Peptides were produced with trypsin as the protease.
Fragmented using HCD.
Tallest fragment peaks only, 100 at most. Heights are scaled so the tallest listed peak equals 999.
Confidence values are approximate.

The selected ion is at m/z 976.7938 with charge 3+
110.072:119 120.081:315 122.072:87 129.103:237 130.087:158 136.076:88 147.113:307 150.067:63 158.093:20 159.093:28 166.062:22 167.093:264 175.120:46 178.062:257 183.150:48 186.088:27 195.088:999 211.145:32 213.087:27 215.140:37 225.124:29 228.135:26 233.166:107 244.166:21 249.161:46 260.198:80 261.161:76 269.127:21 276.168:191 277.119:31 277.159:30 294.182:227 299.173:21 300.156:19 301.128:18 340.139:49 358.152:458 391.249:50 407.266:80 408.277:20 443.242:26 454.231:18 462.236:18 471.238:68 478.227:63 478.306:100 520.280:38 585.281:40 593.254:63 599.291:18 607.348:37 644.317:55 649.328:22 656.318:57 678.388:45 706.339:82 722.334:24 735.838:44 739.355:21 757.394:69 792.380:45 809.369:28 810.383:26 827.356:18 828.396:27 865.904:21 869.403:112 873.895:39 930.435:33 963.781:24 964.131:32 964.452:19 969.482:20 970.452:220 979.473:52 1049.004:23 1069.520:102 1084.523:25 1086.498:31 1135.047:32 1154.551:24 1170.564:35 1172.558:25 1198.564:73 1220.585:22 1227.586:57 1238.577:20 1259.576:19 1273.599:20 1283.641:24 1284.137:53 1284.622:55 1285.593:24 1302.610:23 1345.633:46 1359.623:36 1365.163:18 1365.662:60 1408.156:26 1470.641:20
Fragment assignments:
120.081 → F immonium
136.076 → Y immonium
158.093 → y1-17
175.120 → y1
183.150 → a2
211.145 → b2
276.168 → y2
454.231 → b4
478.227 → y4
593.254 → y5
644.317 → PDQFR internal
706.339 → y6
792.380 → b15^2
869.403 → y7
930.435 → b17^2
970.452 → y8
1069.520 → y9
1086.498 → y20^2
1198.564 → y10
1345.633 → y11
1359.623 → y24^2
1408.156 → y25^2
Possible sequences:
  IPDQFRPPSNTGSGEFEVTYIDSDTR (confidence 0.99)
Calculated mass: 2927.3573 Da
Precursor error: +0.8 ppm
Share of listed intensity explained: 24%
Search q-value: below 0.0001
Precursor neutral mass: 2927.360 Da